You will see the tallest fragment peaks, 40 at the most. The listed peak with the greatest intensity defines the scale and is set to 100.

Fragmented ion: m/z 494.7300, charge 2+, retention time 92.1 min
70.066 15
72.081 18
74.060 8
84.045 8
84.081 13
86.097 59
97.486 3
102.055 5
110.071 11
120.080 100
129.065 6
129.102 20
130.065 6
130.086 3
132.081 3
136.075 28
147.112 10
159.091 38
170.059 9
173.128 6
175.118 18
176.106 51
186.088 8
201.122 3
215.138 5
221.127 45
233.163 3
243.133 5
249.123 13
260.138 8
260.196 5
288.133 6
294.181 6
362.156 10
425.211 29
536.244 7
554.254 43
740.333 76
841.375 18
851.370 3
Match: FTWESYR - high
Modified residues: none
Calculated mass: 987.4450 Da
Protein match: Eukaryotic translation initiation factor 3 subunit A (RPG1, P38249)
Position in protein: 157-163
Taxon: Saccharomyces cerevisiae
Residues whose order the peaks leave open: S5-Y6
Labelled peaks: 74.060 immonium T, 84.045 immonium E-H2O, 102.055 immonium E, 120.080 immonium F, 136.075 immonium Y, 159.091 immonium W, 175.118 y1, 221.127 a2, 249.123 b2, 260.138 int(TW-CO), 288.133 int(TW), 362.156 y5-NH3(2+), 425.211 y3, 536.244 y4-H2O, 554.254 y4, 740.333 y5, 841.375 y6

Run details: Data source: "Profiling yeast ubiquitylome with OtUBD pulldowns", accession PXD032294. This one is from Saccharomyces cerevisiae. Sample details: material: whole cell lysate, affinity pulldown eluate; medium: YPD; time: mid-exponential phase. Proteolysis: trypsin. Spectra from Q Exactive.